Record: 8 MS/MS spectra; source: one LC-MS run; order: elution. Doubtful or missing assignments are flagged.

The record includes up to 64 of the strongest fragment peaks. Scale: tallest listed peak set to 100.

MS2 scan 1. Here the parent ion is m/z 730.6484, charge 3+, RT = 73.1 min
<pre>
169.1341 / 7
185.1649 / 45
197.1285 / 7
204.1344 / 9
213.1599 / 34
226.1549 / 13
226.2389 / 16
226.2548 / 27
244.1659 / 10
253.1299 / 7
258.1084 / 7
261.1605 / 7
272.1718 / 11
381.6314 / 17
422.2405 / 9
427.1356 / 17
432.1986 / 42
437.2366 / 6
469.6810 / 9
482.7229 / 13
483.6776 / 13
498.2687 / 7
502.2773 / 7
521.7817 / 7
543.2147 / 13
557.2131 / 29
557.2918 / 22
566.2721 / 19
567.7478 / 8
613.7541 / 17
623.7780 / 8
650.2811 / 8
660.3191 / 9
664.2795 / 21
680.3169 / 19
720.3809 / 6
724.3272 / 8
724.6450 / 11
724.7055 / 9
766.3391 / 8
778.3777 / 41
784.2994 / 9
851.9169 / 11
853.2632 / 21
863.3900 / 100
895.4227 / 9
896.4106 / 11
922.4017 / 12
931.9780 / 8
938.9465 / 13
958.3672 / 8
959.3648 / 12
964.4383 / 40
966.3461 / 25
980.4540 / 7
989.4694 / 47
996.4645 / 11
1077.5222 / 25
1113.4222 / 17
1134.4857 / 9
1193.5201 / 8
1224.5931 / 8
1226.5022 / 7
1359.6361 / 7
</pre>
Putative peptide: KEC[Trioxidation]HC[Carbamidomethyl]M[Oxidation]LFLTPDNDFAGK (35%)
Ion assignments:
mz,ion
204.1344,y_2
422.2405,y_4
766.3391,y_7
863.3900,y_8
432.1986,y_8++
964.4383,y_9
482.7229,y_9++
1077.5222,y_10
1224.5931,y_11
853.2632,b_6
427.1356,b_6++
966.3461,b_7
483.6776,b_7++
1113.4222,b_8
557.2131,b_8++
1226.5022,b_9
613.7541,b_9++
664.2795,b_10++
724.6450,precursor-H2O+++
261.1605,LF internal

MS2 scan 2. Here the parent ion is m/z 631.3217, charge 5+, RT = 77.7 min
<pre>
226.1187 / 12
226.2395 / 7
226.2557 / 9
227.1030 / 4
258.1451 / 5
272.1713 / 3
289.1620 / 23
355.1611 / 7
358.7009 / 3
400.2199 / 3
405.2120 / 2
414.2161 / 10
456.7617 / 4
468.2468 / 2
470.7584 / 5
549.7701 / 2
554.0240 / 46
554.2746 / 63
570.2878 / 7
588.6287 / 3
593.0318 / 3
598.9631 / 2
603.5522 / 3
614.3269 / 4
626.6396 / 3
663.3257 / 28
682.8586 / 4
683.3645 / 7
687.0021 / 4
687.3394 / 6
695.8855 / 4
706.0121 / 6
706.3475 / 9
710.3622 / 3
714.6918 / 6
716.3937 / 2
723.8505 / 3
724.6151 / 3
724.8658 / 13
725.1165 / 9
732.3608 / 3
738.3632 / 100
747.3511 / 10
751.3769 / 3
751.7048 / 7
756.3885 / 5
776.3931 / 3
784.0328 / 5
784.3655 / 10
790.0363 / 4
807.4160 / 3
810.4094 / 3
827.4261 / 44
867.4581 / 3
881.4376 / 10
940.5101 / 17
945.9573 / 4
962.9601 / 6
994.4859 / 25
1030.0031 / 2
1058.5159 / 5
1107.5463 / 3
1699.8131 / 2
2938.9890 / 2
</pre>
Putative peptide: SGISKPEQIPGAPESYFHDRPIITQN[Deamidated]NR (85%)
Ion assignments:
mz,ion
289.1620,y_2
614.3269,y_10++
682.8586,y_11++
756.3885,y_12++
881.4376,y_14++
945.9573,y_15++
994.4859,y_16++
663.3257,y_16+++
1030.0031,y_17++
687.0021,y_17+++
1058.5159,y_18++
706.0121,y_18+++
738.3632,y_19+++
258.1451,b_3
827.4261,b_8
414.2161,b_8++
940.5101,b_9
470.7584,b_9++
405.2120,b_8-H2O++
226.1187,PGA internal
227.1030,PE internal
355.1611,PEQ internal
468.2468,PEQI internal
687.3394,y_17+++ 13C
706.3475,y_18+++ 13C

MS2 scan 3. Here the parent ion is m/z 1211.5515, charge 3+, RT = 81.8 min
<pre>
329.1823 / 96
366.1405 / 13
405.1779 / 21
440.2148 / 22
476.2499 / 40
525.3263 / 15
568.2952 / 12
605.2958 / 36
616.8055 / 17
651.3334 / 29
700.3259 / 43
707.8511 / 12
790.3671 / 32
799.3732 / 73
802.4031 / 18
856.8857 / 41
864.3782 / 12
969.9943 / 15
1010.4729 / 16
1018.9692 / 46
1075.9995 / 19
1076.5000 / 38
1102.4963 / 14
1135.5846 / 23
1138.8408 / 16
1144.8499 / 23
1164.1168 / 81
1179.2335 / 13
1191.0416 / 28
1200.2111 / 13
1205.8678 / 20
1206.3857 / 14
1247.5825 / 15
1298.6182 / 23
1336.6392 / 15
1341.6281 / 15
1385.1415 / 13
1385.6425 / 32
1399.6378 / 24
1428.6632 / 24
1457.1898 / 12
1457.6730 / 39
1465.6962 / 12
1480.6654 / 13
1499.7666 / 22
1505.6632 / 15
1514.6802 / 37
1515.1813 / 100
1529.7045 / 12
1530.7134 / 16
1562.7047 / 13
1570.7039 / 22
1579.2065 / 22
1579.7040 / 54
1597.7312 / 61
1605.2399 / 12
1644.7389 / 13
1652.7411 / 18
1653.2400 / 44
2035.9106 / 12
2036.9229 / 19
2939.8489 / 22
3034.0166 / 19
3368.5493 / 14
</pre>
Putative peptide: SIQFEN[Deamidated]GSSSTITENPNLDPTPS[Phospho]PVHSQTQNPK (90%)
Ion assignments:
mz,ion
802.4031,y_7
1135.5846,y_10
568.2952,y_10++
1399.6378,y_12
700.3259,y_12++
1597.7312,y_14
799.3732,y_14++
856.8857,y_15++
2036.9229,y_18
1018.9692,y_18++
1075.9995,y_19++
1191.0416,y_21++
1247.5825,y_22++
1341.6281,y_24++
1385.1415,y_25++
1428.6632,y_26++
1514.6802,y_28++
1579.2065,y_29++
1652.7411,y_30++
1144.8499,y_31+++
329.1823,b_3
476.2499,b_4
605.2958,b_5
864.3782,b_8
2035.9106,b_19
651.3334,y_12-H3PO4++
1499.7666,y_14-H3PO4
790.3671,y_14-H2O++
969.9943,y_18-H3PO4++
1010.4729,y_18-NH3++
1465.6962,y_28-H3PO4++
1505.6632,y_28-H2O++
1570.7039,y_29-NH3++
1205.8678,precursor-NH3+++
405.1779,QFE internal
440.2148,PNLD internal
1076.5000,y_19++ 13C
1385.6425,y_25++ 13C
1515.1813,y_28++ 13C
1579.7040,y_29++ 13C
1653.2400,y_30++ 13C

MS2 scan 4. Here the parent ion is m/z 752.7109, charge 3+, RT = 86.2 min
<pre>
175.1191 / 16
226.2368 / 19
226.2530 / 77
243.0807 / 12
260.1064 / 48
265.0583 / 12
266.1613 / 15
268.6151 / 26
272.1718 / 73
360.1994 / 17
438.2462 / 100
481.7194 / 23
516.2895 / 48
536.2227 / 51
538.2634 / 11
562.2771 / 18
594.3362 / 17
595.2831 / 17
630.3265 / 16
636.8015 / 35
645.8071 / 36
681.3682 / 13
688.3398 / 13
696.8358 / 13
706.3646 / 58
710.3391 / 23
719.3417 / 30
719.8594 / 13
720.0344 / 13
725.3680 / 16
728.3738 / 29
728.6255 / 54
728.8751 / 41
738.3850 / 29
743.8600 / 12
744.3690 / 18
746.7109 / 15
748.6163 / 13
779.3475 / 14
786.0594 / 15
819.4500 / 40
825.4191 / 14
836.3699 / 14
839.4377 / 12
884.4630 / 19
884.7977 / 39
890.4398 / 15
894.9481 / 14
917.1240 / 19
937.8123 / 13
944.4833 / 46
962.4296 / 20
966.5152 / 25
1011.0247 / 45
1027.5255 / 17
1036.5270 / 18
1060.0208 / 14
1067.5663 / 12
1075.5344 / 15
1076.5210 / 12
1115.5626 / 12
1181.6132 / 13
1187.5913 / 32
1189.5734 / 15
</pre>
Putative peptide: LTGHHETADINTFLW[Trp->Kynurenin]GVANR (40%)
Ion assignments:
mz,ion
175.1191,y_1
360.1994,y_3
516.2895,y_5
706.3646,y_6
819.4500,y_7
966.5152,y_8
1067.5663,y_9
1181.6132,y_10
962.4296,b_9
481.7194,b_9++
538.2634,b_10++
1189.5734,b_11
595.2831,b_11++
645.8071,b_12++
719.3417,b_13++
636.8015,b_12-H2O++
710.3391,b_13-H2O++
746.7109,precursor-H2O+++

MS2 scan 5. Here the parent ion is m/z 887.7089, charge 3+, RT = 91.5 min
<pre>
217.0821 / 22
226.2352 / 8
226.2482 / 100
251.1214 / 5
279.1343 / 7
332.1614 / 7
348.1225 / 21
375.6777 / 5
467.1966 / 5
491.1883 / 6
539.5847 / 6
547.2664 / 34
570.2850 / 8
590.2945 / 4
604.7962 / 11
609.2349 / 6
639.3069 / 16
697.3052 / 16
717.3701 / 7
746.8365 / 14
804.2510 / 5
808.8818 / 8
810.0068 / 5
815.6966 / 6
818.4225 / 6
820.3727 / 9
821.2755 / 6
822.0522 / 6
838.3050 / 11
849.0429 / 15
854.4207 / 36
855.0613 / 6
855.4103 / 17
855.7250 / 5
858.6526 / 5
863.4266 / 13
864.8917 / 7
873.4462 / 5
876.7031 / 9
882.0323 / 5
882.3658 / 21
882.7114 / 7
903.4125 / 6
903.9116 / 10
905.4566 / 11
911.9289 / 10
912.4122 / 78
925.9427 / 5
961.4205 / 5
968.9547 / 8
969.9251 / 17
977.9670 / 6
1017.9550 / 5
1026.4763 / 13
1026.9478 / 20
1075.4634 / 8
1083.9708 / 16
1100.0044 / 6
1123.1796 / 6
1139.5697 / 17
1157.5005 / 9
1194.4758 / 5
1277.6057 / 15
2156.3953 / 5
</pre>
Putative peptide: TDMFNNDPSFVSS[Phospho]PHSTGIPGSMR (95%)
Ion assignments:
mz,ion
547.2664,y_5
717.3701,y_7
818.4225,y_8
905.4566,y_9
1139.5697,y_11
570.2850,y_11++
697.3052,y_13++
746.8365,y_14++
820.3727,y_15++
912.4122,y_17++
969.9251,y_18++
1026.9478,y_19++
1083.9708,y_20++
1157.5005,y_21++
217.0821,b_2
348.1225,b_3
609.2349,b_5
838.3050,b_7
604.7962,y_12-H3PO4++
863.4266,y_17-H3PO4++
903.4125,y_17-H2O++
961.4205,y_18-NH3++
977.9670,y_19-H3PO4++
1075.4634,y_20-NH3++
821.2755,b_7-NH3
882.0323,precursor-NH3+++
332.1614,PSF internal
491.1883,FNND internal
903.9116,y_17-H2O++ 13C

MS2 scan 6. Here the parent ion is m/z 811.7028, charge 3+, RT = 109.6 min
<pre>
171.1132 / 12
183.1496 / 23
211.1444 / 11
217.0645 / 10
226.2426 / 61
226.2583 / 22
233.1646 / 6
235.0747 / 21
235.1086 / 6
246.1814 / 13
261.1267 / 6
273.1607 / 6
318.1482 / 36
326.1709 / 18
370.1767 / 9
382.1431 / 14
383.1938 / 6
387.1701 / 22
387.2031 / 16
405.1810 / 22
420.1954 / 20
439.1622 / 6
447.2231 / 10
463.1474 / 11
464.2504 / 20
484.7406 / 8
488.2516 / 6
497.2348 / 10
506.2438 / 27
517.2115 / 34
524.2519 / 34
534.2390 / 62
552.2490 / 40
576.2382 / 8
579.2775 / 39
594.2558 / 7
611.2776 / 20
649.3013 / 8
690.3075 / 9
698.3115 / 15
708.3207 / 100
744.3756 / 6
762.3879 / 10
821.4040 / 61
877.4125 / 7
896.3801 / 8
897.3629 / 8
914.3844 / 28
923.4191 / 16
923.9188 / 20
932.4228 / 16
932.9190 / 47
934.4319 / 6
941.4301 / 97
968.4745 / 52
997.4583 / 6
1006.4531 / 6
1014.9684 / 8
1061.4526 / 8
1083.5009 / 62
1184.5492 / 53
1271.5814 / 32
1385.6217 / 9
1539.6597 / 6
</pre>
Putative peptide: GLM[Oxidation]SFPLDGNNSTDFIEDW[Dioxidation]VK (90%)
Ion assignments:
mz,ion
246.1814,y_2
464.2504,y_3
579.2775,y_4
708.3207,y_5
821.4040,y_6
968.4745,y_7
484.7406,y_7++
1083.5009,y_8
1184.5492,y_9
1271.5814,y_10
1385.6217,y_11
941.4301,y_16++
1014.9684,y_17++
171.1132,b_2
318.1482,b_3
405.1810,b_4
552.2490,b_5
649.3013,b_6
762.3879,b_7
877.4125,b_8
934.4319,b_9
447.2231,y_3-NH3
690.3075,y_5-H2O
1539.6597,y_13-NH3
932.4228,y_16-H2O++
932.9190,y_16-NH3++
1006.4531,y_17-NH3++
387.1701,b_4-H2O
488.2516,b_5-CH4SO
534.2390,b_5-H2O
744.3756,b_7-H2O
524.2519,a_5
183.1496,PL-CO internal
211.1444,PL internal
217.0645,M[Oxidation]S-H2O internal
235.0747,M[Oxidation]S internal
235.1086,SF internal
261.1267,LM[Oxidation] internal
326.1709,PLD internal
382.1431,M[Oxidation]SF internal
383.1938,PLDG internal
463.1474,EDW[Dioxidation] internal
497.2348,PLDGN internal
611.2776,PLDGNN internal

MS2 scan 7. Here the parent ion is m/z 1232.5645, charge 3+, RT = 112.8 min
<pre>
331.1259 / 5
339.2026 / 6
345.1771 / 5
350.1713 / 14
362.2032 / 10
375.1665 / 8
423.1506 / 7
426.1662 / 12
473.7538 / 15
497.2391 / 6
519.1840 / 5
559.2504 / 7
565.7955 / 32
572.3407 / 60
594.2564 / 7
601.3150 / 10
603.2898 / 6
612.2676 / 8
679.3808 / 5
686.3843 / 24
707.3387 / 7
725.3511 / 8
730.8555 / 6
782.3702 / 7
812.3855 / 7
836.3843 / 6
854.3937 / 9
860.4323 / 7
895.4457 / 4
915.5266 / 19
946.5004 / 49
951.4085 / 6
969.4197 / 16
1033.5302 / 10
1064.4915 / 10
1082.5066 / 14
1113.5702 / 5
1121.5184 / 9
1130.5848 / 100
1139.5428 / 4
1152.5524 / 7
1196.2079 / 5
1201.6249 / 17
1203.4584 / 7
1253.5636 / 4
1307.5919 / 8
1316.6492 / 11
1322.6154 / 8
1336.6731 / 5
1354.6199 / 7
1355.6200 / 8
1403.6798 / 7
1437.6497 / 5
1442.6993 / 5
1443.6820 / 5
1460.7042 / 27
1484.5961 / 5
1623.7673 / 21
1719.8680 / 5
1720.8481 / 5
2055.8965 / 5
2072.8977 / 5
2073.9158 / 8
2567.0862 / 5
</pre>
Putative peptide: SVYFDLEDLGNTTGQW[Dioxidation]DVYGSDAPSPYNPLQSK (80%)
Ion assignments:
mz,ion
362.2032,y_3
572.3407,y_5
686.3843,y_6
946.5004,y_8
473.7538,y_8++
1033.5302,y_9
1130.5848,y_10
565.7955,y_10++
1201.6249,y_11
601.3150,y_11++
1316.6492,y_12
1403.6798,y_13
1460.7042,y_14
730.8555,y_14++
1623.7673,y_15
812.3855,y_15++
1307.5919,y_24++
350.1713,b_3
497.2391,b_4
612.2676,b_5
725.3511,b_6
854.3937,b_7
969.4197,b_8
1082.5066,b_9
1253.5636,b_11
1354.6199,b_12
2072.8977,b_18
345.1771,y_3-NH3
1442.6993,y_14-H2O
1443.6820,y_14-NH3
1355.6200,y_25-NH3++
594.2564,b_5-H2O
707.3387,b_6-H2O
836.3843,b_7-H2O
951.4085,b_8-H2O
1064.4915,b_9-H2O
1121.5184,b_10-H2O
1437.6497,b_13-H2O
331.1259,GSDA internal
339.2026,PLQ internal
375.1665,PYN internal
423.1506,YGSD internal
426.1662,YFD internal
519.1840,GQW[Dioxidation]D internal
559.2504,PSPYN internal
2073.9158,b_18 13C

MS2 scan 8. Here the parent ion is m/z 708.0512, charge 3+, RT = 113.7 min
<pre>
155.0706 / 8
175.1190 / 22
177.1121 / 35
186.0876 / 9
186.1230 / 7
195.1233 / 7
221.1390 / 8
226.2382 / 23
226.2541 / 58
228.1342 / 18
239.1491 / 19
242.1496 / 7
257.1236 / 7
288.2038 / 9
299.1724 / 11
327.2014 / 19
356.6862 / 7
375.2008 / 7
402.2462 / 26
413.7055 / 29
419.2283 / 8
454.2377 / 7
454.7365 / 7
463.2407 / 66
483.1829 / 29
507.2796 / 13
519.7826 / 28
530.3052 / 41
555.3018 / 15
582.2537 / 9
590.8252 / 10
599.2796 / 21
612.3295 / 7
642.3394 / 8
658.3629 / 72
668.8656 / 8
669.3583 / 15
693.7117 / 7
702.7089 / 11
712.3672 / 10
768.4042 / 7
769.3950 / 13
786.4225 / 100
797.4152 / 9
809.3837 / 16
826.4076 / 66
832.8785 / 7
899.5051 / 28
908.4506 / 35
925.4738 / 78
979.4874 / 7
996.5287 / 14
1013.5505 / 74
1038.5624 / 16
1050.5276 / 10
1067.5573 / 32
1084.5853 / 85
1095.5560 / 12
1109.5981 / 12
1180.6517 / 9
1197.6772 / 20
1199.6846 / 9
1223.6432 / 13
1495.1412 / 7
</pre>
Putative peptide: QN[Deamidated]ANAVLNVIANLQQQNLR (50%) / QNAN[Deamidated]AVLNVIANLQQQNLR (50%)
The doubt is over which residue is modified.
Ion assignments for the first candidate:
mz,ion
175.1190,y_1
288.2038,y_2
402.2462,y_3
530.3052,y_4
658.3629,y_5
786.4225,y_6
899.5051,y_7
1013.5505,y_8
507.2796,y_8++
1084.5853,y_9
1197.6772,y_10
599.2796,b_6
712.3672,b_7
826.4076,b_8
925.4738,b_9
1038.5624,b_10
1109.5981,b_11
1223.6432,b_12
769.3950,y_6-NH3
996.5287,y_8-NH3
1067.5573,y_9-NH3
1180.6517,y_10-NH3
590.8252,y_10-NH3++
483.1829,b_5-NH3
582.2537,b_6-NH3
809.3837,b_8-NH3
908.4506,b_9-NH3
186.0876,AN internal
228.1342,LN internal
242.1496,LQ internal
257.1236,QQ internal
299.1724,IAN internal
327.2014,VLN internal

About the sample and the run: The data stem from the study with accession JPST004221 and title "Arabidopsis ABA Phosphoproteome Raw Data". Organism of origin: Arabidopsis thaliana. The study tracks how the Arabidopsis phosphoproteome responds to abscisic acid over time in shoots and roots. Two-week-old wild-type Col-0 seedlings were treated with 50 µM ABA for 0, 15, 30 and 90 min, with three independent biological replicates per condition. Recorded for this sample: strain: Col-0; genotype: wild type; material: shoot; treatment: abscisic acid (ABA); dose: 50 µM; time: 90 min; extract: phosphopeptide enrichment (HAMMOC). Proteins were subjected to digestion with trypsin. MS2 spectra: HCD, acquired on Q Exactive.